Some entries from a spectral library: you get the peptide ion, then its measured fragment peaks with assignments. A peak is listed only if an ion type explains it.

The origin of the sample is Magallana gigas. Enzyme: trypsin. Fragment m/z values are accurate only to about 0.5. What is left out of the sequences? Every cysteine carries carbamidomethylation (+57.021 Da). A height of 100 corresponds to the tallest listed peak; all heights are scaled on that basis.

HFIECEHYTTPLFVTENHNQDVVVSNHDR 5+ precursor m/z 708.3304
[463.46]=9 = y8++
[477.36]=15 = b7++
[527.27]=9 = b4
[541.37]=13 = y4
[628.22]=53 = y5
[629.31]=16 = y5 M+1
[659.98]=13 = b10++
[669.33]=11 = b5-H2O or b16+++
[727.39]=37 = y6
[728.40]=12 = y6 M+1
[740.93]=9 = y19+++
[765.04]=22 = b12++
[808.41]=17 = y7-H2O or y21+++
[826.55]=20 = y7
[871.87]=100 = b21+++
[882.72]=27 = y15++
[904.91]=45 = b22+++
Estimated confidence: very strong, 99%

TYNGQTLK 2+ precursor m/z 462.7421
[237.16]=49 = a2
[265.14]=21 = b2
[361.31]=2 = y3
[412.15]=3 = y7++
[453.51]=29 = precursor-H2O++
[546.31]=13 = y5
[660.38]=100 = y6
[661.35]=25 = y6 M+1
Estimated confidence: very strong, 99%

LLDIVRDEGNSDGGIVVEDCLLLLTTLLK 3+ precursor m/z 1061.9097
[575.38]=68 = y5
[688.48]=75 = y6
[721.57]=45 = b14++
[778.19]=36 = b15++
[801.67]=74 = y7
[802.61]=35 = y7 M+1
[827.70]=74 = b16++
[876.92]=43 = b17++
[914.72]=60 = y8
[915.58]=34 = y8 M+1
[1248.59]=59 = b23++
[1302.73]=32 = y11
[1305.32]=100 = b24++
[1355.91]=76 = b25++
[1431.84]=77 = y12
[1432.89]=66 = y12 M+1
[1519.49]=67 = b28++
[1530.99]=52 = y13
[1531.88]=42 = y13 M+1
Estimated confidence: very strong, 99%

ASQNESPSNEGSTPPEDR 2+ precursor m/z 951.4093
[512.18]=2 = b5-H2O
[516.25]=2 = y4
[530.21]=3 = b5
[599.35]=4 = b6-H2O
[613.29]=100 = y5
[614.27]=24 = y5 M+1
[617.20]=4 = b6
[714.35]=11 = y6 or b7
[808.49]=4 = y15++
[858.35]=11 = y8
[859.48]=6 = y8 M+1
[872.58]=6 = y16++
[942.48]=5 = precursor-H2O++
[987.49]=4 = y9
[988.50]=2 = y9 M+1
[1027.47]=3 = b10-NH3
[1044.35]=6 = b10
[1045.39]=3 = b10 M+1
[1267.51]=2 = y12-H2O
[1271.50]=16 = b13-H2O
[1272.46]=21 = b13-NH3
[1273.44]=12 = b13-NH3 M+1
[1285.53]=27 = y12
[1286.54]=18 = y12 M+1
[1289.50]=30 = b13
[1290.55]=19 = b13 M+1
[1372.53]=13 = y13
[1373.57]=10 = y13 M+1
[1501.53]=2 = y14
[1612.71]=2 = b16
Estimated confidence: very strong, 99%

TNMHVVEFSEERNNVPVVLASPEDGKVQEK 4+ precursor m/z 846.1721
[583.20]=13 = b5
[688.46]=9 = y6
[787.62]=12 = b13++
[798.56]=13 = y15++
[809.16]=8 = y22+++
[894.12]=100 = b15++
[958.23]=8 = b8
[967.19]=49 = y26+++
[992.16]=48 = b17++
[1012.78]=39 = y27+++
[1029.44]=54 = y9
[1030.50]=41 = y9 M+1
[1041.75]=69 = b18++
[1098.13]=28 = b19++
[1116.53]=32 = y10
[1117.53]=11 = y10 M+1
[1133.75]=14 = b20++
[1177.28]=11 = b21++
[1187.62]=11 = y11
Estimated confidence: very strong, 99%